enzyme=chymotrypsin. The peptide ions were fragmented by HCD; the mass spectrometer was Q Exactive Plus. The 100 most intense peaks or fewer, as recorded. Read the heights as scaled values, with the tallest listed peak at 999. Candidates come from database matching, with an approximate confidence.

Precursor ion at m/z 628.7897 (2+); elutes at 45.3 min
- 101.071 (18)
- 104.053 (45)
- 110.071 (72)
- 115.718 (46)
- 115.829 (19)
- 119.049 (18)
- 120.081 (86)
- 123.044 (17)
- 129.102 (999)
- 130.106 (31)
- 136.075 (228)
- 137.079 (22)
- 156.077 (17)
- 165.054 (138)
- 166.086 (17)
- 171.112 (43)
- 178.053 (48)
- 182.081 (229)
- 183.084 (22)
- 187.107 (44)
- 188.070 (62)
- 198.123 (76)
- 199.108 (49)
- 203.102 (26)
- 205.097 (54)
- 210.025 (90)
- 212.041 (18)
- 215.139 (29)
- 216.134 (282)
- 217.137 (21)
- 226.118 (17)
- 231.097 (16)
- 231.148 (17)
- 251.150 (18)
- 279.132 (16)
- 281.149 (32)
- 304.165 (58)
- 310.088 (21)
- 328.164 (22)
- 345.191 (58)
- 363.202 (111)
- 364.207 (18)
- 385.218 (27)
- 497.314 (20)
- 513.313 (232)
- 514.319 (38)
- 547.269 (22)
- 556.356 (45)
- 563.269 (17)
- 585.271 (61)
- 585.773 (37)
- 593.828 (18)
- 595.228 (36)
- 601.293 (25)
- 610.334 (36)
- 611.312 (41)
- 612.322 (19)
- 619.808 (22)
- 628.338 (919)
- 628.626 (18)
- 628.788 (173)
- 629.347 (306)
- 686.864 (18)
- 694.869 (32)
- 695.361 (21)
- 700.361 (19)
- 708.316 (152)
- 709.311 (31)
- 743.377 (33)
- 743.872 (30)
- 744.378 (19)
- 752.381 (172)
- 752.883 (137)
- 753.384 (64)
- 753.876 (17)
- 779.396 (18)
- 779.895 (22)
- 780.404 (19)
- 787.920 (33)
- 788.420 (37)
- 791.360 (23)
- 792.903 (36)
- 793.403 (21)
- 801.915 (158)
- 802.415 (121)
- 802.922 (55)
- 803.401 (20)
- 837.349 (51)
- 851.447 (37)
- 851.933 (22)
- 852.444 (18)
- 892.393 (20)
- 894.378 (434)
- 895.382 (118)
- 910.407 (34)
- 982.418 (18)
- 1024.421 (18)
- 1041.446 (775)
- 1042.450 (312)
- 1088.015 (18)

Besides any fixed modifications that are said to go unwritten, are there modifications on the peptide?
Yes. Present: carbamidomethylation on C9.

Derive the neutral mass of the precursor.
Applying (m/z − 1.00728) × 2 yields 1255.565 Da.

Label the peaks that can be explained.
- 310.088: y2 +C(+57.02)M
- 595.228: y4 +RE
- 708.316: y5 +I
- 837.349: y6 +E
- 894.378: y7 +G
- 1041.446: y8 +F
- 585.271: y9++ +K
- 216.134: b2 +SK
- 363.202: b3 +F
- 1024.421: y8-NH3
- 198.123: b2-H2O
- 199.108: b2-NH3
- 345.191: b3-H2O
- 628.788: parent++
- 104.053: Imm-M
- 120.081: Imm-F
- 217.137: b2 iso1
- 364.207: b3 iso1
- 585.773: y9++ iso1
- 895.382: y7 iso1
- 1042.450: y8 iso1

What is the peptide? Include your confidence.
SKFGEIREC(+57.02)M (99%)

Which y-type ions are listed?
y2, y4, y5, y6, y7, y8 and y9.

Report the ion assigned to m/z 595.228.
m/z 595.228 is labelled y4, which refers to the last 4 residues (RECM), charge 1+.

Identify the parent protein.
RNA-binding protein Musashi homolog 2 (MSI2, Q96DH6), residues 42 to 51.

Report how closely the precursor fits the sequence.
Since the calculated m/z is 628.7917, the error works out to -3.2 ppm.